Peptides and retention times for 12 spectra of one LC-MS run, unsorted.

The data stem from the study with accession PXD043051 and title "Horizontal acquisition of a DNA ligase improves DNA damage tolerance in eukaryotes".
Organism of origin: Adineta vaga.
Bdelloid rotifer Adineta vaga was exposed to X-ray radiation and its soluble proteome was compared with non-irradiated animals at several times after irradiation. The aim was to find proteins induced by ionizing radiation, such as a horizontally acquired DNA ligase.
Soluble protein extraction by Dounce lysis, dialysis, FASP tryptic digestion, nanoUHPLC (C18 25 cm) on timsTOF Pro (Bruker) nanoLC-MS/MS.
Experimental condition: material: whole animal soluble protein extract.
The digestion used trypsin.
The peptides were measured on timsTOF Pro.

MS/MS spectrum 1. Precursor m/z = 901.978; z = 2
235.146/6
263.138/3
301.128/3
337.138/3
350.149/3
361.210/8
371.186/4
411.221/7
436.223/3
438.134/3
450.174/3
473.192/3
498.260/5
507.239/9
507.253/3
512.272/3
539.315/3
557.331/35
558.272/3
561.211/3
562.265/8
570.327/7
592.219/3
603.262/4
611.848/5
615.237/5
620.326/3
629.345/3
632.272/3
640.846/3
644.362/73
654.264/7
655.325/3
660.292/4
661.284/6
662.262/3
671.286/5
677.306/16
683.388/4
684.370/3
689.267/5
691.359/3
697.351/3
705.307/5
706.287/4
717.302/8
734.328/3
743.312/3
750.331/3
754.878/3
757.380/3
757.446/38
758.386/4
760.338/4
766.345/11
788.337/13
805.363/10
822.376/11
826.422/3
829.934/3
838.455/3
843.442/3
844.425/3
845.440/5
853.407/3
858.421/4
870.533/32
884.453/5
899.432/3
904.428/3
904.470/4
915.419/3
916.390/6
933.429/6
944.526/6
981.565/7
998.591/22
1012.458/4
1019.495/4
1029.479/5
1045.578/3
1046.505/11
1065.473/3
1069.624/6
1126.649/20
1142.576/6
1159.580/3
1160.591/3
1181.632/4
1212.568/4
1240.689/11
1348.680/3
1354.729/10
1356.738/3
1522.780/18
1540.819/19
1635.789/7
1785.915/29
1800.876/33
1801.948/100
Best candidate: VYWNNGAQIISPVDVK, very strong, 99%
Assignments:
y3	361.210
y5	557.331
y6	644.362
y7	757.446
y8	870.533
y9	998.591
y10	1069.624
y11	1126.649
y12	1240.689
y13	1354.729
y14	1540.819
b2	263.138
b5	677.306
b6	734.328
b7	805.363
b8	933.429
b9	1046.505
b10	1159.580
y5-H2O	539.315
y9-NH3	981.565
y12-H2O²⁺	611.848
y15-H2O²⁺	843.442
b6-NH3	717.302
b7-NH3	788.337
b8-H2O	915.419
b8-NH3	916.390
b9-NH3	1029.479
b10-NH3	1142.576
a2	235.146
internal-WN	301.128
internal-YW	350.149
b10 iso1	1160.591
RT (min): 66.6

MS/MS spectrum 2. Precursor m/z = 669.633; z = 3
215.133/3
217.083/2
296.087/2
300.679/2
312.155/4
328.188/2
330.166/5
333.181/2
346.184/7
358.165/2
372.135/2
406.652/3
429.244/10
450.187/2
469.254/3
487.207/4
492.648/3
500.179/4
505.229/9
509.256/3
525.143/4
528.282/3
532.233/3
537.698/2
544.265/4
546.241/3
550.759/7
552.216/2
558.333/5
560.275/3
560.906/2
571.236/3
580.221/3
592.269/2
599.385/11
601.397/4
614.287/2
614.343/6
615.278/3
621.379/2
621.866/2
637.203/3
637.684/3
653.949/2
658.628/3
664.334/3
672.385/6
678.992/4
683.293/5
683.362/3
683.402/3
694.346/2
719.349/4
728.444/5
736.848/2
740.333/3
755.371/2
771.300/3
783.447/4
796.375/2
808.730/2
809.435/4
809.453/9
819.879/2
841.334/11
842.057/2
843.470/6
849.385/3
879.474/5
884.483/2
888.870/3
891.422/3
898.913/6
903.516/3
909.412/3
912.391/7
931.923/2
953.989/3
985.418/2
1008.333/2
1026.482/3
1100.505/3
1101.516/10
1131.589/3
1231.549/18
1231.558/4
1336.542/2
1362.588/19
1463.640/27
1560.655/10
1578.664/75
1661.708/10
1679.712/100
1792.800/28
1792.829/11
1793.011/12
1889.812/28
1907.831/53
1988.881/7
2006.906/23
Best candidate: VDITDTMMC[+57.0215]MHNVLGNR, very strong, 99%
Assignments:
y3	346.184
y5	558.333
y6	672.385
y7	809.435
y9	1100.505
y9²⁺	550.759
y10	1231.549
y11	1362.588
y12	1463.640
y13	1578.664
y14	1679.712
y15	1792.800
y16	1907.831
b3	328.188
b5	544.265
b14	1661.708
y13-H2O	1560.655
y16-H2O	1889.812
internal-TD	217.083
internal-DIT-H2O	312.155
internal-DIT	330.166
RT (min): 72.3

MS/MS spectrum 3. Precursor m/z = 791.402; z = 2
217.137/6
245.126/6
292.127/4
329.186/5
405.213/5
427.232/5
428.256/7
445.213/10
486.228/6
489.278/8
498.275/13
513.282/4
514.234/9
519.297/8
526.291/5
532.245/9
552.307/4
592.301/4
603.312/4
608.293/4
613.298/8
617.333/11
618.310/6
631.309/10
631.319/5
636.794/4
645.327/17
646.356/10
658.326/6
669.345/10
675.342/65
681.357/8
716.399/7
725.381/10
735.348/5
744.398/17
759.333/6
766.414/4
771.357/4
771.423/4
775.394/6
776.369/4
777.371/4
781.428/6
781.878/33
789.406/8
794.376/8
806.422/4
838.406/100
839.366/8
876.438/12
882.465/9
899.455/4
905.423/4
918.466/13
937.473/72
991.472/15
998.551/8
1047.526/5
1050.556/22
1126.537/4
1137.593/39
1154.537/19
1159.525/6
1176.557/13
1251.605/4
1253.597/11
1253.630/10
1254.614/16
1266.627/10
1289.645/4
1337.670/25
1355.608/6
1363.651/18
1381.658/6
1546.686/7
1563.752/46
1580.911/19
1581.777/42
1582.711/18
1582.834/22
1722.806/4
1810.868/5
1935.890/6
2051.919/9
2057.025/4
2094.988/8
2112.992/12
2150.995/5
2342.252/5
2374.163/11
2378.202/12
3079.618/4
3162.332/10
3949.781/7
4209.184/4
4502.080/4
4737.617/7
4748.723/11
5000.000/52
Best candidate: LMAESLVYGEQVSR, very strong, 99%
Assignments:
y4	489.278
y6	675.342
y7	838.406
y8	937.473
y9	1050.556
y10	1137.593
y11	1266.627
y12	1337.670
y12²⁺	669.345
b4	445.213
b5	532.245
b6	645.327
b7	744.398
y2-NH3	245.126
b5-H2O	514.234
a2	217.137
a6	617.333
a7	716.399
Further peaks fit a co-eluting peptide: SIQVYDSTDADVLR, 2+, precursor 791.40. Ions: y7 789.406, y8 876.438, y9 991.472, y10 1154.537, y11 1253.597, y12 1381.658
RT (min): 53.0

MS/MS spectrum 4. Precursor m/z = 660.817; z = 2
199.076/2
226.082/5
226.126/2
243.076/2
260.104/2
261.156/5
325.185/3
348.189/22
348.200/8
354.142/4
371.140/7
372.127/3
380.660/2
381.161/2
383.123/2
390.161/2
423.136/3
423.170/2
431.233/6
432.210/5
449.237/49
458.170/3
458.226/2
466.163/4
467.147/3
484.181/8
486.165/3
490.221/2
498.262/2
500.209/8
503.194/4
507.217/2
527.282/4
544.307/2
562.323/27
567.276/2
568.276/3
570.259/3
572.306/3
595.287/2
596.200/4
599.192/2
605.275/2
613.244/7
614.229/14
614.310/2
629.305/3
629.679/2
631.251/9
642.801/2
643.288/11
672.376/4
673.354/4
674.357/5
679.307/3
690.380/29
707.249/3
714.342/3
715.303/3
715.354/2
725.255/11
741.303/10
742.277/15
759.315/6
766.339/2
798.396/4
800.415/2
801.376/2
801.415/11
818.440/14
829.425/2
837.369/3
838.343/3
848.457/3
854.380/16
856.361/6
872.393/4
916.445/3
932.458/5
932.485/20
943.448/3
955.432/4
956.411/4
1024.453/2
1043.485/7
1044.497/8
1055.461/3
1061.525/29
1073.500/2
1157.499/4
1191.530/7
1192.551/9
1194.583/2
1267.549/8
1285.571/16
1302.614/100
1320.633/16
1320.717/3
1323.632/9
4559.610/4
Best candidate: QMENQQITSNK, very strong, 99%
Assignments:
y2	261.156
y3	348.189
y4	449.237
y5	562.323
y6	690.380
y7	818.440
y8	932.485
y9	1061.525
y10	1192.551
b2	260.104
b4	503.194
b5	631.251
b6	759.315
b7	872.393
y4-H2O	431.233
y4-NH3	432.210
y5-H2O	544.307
y6-H2O	672.376
y6-NH3	673.354
y7-NH3	801.415
y8-NH3²⁺	458.226
y9-NH3	1044.497
b2-NH3	243.076
b3-H2O	371.140
b3-NH3	372.127
b4-NH3	486.165
b5-H2O	613.244
b5-NH3	614.229
b6-H2O	741.303
b6-NH3	742.277
b7-H2O	854.380
b8-H2O	955.432
b8-NH3	956.411
b10-NH3	1157.499
prec	1320.633
internal-ENQQ	500.209
RT (min): 9.4

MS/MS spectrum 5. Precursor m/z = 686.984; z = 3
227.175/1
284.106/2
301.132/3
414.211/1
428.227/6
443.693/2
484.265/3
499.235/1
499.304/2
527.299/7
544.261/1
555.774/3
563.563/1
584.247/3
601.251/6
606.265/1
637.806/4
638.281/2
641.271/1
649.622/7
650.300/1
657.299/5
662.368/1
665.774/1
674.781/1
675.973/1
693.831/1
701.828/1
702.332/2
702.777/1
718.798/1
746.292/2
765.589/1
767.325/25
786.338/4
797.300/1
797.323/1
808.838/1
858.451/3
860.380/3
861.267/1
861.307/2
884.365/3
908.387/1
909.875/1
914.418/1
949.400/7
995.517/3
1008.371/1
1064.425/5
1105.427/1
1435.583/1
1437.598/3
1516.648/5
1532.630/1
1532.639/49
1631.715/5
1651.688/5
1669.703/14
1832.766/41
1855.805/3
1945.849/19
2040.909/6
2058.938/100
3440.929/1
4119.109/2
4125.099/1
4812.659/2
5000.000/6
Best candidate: IIYHPSFHDYENDSHGK, very strong, 99%
Assignments:
y4	428.227
y6	657.299
y7	786.338
y8	949.400
y9	1064.425
y10²⁺	601.251
y11²⁺	674.781
y12	1435.583
y13	1532.639
y14	1669.703
y15	1832.766
y16	1945.849
b2	227.175
b4	527.299
b7	858.451
b8	995.517
b9²⁺	555.774
b11²⁺	701.828
b13	1631.715
b15	1855.805
y11-H2O²⁺	665.774
y14-H2O	1651.688
a4	499.304
prec	2058.938
internal-YH	301.132
internal-IYH	414.211
internal-PSFHD	584.247
RT (min): 27.4

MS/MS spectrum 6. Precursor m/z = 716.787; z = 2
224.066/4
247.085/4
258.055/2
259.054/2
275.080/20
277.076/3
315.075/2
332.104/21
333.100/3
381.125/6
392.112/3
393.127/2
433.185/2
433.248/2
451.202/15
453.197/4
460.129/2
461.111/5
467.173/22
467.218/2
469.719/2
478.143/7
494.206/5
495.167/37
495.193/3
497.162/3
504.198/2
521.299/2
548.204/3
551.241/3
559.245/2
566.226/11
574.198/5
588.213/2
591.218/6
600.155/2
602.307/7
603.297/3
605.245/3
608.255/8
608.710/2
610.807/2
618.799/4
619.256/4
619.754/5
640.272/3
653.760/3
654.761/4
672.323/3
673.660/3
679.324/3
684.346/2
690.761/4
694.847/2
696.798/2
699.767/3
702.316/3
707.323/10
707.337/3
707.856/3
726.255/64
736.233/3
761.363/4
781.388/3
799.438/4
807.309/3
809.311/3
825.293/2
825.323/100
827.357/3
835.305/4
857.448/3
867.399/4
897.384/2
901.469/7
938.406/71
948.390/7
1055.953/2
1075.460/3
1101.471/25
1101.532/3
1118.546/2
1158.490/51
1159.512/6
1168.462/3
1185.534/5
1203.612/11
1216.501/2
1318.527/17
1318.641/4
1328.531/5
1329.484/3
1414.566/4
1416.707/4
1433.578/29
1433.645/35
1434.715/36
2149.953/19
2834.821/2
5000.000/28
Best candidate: NC[+57.0215]GYIVC[+57.0215]DGC[+57.0215]SK, very strong, 99%
Assignments:
y4	451.202
y5	566.226
y6	726.255
y7	825.323
y8	938.406
y9	1101.471
y9²⁺	551.241
y10	1158.490
y11	1318.527
b2	275.080
b3	332.104
b4	495.167
b5	608.255
b6	707.323
y4-H2O	433.185
y5-H2O	548.204
y7-H2O	807.309
b2-NH3	258.055
b3-NH3	315.075
b4-NH3	478.143
b5-NH3	591.218
a2	247.085
a4	467.173
a6	679.324
internal-C[+57.0215]GY	381.125
internal-GYIV	433.248
internal-C[+57.0215]GYI	494.206
RT (min): 23.5

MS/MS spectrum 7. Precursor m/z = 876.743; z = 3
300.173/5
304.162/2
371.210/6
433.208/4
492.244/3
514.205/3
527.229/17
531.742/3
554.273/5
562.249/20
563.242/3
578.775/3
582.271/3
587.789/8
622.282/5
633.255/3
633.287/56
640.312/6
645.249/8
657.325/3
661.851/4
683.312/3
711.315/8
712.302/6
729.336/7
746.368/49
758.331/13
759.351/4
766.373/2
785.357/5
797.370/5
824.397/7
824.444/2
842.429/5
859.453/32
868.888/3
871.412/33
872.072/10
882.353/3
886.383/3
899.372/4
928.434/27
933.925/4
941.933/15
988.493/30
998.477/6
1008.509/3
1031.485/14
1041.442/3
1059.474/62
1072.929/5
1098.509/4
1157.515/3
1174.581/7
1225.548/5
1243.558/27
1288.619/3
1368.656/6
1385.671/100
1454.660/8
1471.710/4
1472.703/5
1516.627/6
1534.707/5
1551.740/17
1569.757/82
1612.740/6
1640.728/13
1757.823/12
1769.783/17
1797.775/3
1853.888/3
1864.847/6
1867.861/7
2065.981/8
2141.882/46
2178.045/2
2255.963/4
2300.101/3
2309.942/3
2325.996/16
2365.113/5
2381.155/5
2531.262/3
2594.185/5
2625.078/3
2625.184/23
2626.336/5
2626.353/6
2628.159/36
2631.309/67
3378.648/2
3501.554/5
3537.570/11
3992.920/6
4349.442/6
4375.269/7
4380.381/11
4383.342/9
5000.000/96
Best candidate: DFNHMIPGM[+15.9949]PSPNWEIIAEEER, strong, 85%; alternatively DFNHMIP[+15.9949]GMPSPNWEIIAEEER, very weak, 5%
Assignments for the leading candidate:
y2	304.162
y3	433.208
y4	562.249
y5	633.287
y6	746.368
y7	859.453
y8	988.493
y9	1174.581
y9²⁺	587.789
y10	1288.619
y11	1385.671
y12	1472.703
y13	1569.757
b4	514.205
b5	645.249
b6	758.331
b19²⁺	1098.509
y6-NH3	729.336
y7-NH3	842.429
y11-NH3	1368.656
y13-H2O	1551.740
b9-H2O	1041.442
internal-PNWE	527.229
internal-PSPNW	582.271
internal-PNWEI	640.312
internal-PSPNWE	711.315
RT (min): 90.6

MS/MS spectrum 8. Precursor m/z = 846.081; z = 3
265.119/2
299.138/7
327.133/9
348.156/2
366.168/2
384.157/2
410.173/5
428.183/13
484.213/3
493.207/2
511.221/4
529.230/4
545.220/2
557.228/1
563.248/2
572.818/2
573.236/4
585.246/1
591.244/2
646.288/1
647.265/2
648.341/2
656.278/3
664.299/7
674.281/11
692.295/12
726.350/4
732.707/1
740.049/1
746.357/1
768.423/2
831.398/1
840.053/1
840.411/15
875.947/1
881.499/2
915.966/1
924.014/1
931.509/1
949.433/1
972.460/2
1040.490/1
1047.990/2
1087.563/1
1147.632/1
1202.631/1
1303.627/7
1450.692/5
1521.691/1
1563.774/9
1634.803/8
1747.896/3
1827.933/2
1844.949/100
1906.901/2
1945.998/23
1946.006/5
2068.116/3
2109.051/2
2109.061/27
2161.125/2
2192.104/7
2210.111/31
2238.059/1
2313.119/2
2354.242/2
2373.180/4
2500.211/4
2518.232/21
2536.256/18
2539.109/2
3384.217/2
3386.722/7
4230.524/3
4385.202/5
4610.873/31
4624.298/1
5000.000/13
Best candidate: YYTYTPLALFC[+57.0215]PDFLRPDGAR, very strong, 99%
Assignments:
y8	931.509
y11	1303.627
y12	1450.692
y13	1563.774
y14	1634.803
y15	1747.896
y16	1844.949
y17	1945.998
y18	2109.061
y19	2210.111
y20	2373.180
b2	327.133
b3	428.183
b4	591.244
b5	692.295
y16-NH3	1827.933
y19-H2O	2192.104
b3-H2O	410.173
b4-H2O	573.236
b5-H2O	674.281
a2	299.138
a4	563.248
a5	664.299
prec-NH3³⁺	840.411
internal-YT	265.119
internal-TYT-H2O	348.156
internal-TYT	366.168
internal-YTYT	529.230
RT (min): 93.2

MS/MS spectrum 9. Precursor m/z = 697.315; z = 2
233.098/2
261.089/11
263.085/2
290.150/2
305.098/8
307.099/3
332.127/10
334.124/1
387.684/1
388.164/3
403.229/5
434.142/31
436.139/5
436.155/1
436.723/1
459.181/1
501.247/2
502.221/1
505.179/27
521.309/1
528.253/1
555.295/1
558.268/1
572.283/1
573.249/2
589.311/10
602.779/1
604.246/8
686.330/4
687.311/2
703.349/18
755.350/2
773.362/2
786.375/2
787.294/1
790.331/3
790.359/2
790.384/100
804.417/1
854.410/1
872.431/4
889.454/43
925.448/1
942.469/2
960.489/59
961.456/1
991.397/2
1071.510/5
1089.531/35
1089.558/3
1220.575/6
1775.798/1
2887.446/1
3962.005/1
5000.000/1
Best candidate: [+42.0106]-MMEAVSNWLDR, very strong, 99%
Assignments:
y2	290.150
y3	403.229
y4	589.311
y5	703.349
y6	790.384
y7	889.454
y8	960.489
y9	1089.531
y10	1220.575
b2	305.098
b3	434.142
b4	505.179
b5	604.246
b8	991.397
y4-NH3	572.283
y5-NH3	686.330
y6-NH3	773.362
y7-NH3	872.431
y7-NH3²⁺	436.723
y8-H2O	942.469
y9-H2O	1071.510
internal-ME	261.089
internal-MEA	332.127
internal-SNW	388.164
internal-SNWL	501.247
RT (min): 96.1

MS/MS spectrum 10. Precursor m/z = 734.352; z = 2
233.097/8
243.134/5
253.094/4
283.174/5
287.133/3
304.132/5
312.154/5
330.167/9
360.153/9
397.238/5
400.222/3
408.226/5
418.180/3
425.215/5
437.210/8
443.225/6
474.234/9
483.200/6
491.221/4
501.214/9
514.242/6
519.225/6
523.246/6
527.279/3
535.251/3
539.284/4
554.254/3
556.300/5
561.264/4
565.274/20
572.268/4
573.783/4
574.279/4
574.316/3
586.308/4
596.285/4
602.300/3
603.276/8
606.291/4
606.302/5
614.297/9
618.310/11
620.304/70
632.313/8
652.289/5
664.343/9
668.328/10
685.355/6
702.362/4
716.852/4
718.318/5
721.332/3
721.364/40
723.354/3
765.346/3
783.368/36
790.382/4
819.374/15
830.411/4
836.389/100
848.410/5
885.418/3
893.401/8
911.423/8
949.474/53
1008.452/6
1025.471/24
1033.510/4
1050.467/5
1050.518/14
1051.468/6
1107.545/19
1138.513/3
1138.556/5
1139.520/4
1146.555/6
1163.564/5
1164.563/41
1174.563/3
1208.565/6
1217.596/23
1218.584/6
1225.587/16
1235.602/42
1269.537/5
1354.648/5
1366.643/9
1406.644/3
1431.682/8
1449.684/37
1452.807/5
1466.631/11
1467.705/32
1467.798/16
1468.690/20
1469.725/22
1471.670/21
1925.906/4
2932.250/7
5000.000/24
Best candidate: LESLNQYPDFNK, strong, 90%
Assignments:
y3	408.226
y4	523.246
y5	620.304
y6	783.368
y7	911.423
y8	1025.471
y9	1138.556
y10	1225.587
b2	243.134
b3	330.167
b6	685.355
b7	848.410
y5-H2O	602.300
y5-NH3	603.276
y8-NH3	1008.452
y9-NH3²⁺	561.264
y10-NH3	1208.565
b3-H2O	312.154
b5-H2O	539.284
b6-NH3	668.328
b7-H2O	830.411
prec	1467.705
internal-PDF	360.153
internal-SLNQ	443.225
RT (min): 46.7

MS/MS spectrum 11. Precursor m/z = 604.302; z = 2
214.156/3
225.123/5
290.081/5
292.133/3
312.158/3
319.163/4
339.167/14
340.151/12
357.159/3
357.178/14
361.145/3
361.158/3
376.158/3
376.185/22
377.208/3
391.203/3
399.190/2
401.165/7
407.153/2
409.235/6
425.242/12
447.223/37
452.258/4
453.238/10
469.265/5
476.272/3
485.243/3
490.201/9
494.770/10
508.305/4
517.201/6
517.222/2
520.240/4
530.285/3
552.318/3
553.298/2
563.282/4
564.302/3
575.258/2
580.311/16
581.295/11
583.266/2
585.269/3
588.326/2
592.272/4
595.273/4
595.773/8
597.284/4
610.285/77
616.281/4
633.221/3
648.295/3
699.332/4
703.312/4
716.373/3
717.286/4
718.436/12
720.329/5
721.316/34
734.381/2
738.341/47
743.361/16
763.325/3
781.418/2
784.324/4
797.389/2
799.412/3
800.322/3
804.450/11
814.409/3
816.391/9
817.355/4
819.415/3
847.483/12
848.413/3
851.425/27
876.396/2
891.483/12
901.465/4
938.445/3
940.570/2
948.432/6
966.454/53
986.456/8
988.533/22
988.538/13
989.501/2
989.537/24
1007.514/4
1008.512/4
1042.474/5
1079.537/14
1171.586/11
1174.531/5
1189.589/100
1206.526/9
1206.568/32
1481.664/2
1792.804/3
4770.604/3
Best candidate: QLDLQYAGDGK, very strong, 99%
Assignments:
y3	319.163
y4	376.185
y5	447.223
y6	610.285
y7	738.341
y8	851.425
y9	966.454
y10	1079.537
b3	357.178
y6-H2O	592.272
y7-H2O	720.329
y7-NH3	721.316
y7-NH3²⁺	361.158
y9-H2O	948.432
b2-NH3	225.123
b3-H2O	339.167
b3-NH3	340.151
b4-H2O	452.258
b4-NH3	453.238
b5-H2O	580.311
b5-NH3	581.295
b6-H2O	743.361
b7-H2O	814.409
b9-H2O	986.456
a2	214.156
internal-QY	292.133
internal-DLQY	520.240
RT (min): 34.8

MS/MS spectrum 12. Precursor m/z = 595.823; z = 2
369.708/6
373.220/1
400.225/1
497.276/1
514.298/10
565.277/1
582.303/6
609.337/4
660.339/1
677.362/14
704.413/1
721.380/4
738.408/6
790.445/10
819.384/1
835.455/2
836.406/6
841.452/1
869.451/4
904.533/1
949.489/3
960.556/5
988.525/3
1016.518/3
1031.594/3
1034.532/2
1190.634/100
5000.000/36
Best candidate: [-17.0265]-QLIDRPYFR, very strong, 99%
Assignments:
y4	582.303
y5	738.408
y5²⁺	369.708
b5	609.337
b7	869.451
b8	1016.518
y4-NH3	565.277
y5-NH3	721.380
y6-NH3	836.406
y7-NH3	949.489
a7	841.452
a8	988.525
prec	1190.634
Further peaks fit a co-eluting peptide: ASAGLLYPLER, 2+, precursor 595.34. Ions: y4 514.298, y5 677.362, y6 790.445, y8 960.556, y9 1031.594
RT (min): 54.5